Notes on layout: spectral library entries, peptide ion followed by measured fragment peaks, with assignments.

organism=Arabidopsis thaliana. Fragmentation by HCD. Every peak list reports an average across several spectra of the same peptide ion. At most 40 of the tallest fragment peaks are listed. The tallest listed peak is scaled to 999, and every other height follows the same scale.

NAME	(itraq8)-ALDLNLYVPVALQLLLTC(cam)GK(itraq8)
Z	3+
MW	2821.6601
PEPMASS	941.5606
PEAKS
106.725 | 190
106.757 | 211
109.508 | 272
136.075 | 499 [immonium Y]
169.133 | 457 [int. VP-28]
197.128 | 423 [int. VP]
201.183 | 310
203.182 | 141
219.195 | 161
268.165 | 520 [int. PVA]
361.498 | 97
361.691 | 397
361.795 | 147
376.247 | 333 [b1]
451.316 | 109 [y1]
472.791 | 134
489.329 | 194 [b2]
508.337 | 116 [y2]
604.358 | 673 [b3]
668.372 | 80 [y3]
717.437 | 276 [b4]
769.408 | 94 [y4]
831.482 | 999 [b5]
882.500 | 98 [y5]
944.564 | 595 [b6]
945.581 | 222 [b6 M+1]
1107.627 | 253 [b7]
1108.646 | 117 [y7]
1206.704 | 123 [b8]
//
Certainty: very strong